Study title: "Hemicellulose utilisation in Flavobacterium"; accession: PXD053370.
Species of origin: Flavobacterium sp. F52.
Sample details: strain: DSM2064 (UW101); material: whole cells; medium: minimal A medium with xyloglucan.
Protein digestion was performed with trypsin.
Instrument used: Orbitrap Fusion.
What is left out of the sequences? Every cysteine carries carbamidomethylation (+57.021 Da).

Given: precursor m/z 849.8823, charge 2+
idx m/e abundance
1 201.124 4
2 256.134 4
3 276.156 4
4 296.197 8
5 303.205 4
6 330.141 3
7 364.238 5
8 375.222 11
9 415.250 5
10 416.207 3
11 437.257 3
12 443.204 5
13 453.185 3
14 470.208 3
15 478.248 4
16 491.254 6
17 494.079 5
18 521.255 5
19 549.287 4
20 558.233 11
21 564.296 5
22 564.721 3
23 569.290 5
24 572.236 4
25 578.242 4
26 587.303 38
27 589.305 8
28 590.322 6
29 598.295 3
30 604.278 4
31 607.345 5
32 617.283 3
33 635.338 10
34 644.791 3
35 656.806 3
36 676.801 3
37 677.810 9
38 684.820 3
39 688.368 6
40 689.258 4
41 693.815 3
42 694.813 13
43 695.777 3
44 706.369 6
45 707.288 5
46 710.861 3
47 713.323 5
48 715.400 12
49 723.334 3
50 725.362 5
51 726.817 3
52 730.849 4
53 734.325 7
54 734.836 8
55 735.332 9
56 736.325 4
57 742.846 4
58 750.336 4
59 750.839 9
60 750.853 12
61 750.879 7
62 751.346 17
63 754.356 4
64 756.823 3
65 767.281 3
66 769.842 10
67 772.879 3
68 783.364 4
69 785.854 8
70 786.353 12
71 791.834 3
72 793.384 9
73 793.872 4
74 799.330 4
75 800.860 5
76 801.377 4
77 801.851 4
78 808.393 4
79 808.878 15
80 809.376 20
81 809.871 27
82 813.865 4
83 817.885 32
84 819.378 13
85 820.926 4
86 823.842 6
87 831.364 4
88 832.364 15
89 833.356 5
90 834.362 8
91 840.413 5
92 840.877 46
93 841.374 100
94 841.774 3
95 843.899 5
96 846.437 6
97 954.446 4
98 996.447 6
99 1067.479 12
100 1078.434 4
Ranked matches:
* QAFNNMM[+15.9949]MKPDVEK (65%)
* QAFNNM[+15.9949]MMKPDVEK (30%)
Localization is not certain.
Observed mass: 1697.750 Da
Labelled peaks for the leading candidate: 276.156 y2; 330.141 b3-NH3; 375.222 y3; 443.204 b4-H2O; 558.233 b5-NH3; 569.290 y5-H2O; 587.303 y5; 676.801 y11 2+; 715.400 y6; 750.336 y12 2+; 785.854 y13 2+; 786.353 y13 2+ iso1; 817.885 prec-CH4SO 2+; 840.877 prec-H2O 2+; 841.374 prec-NH3 2+; 846.437 y7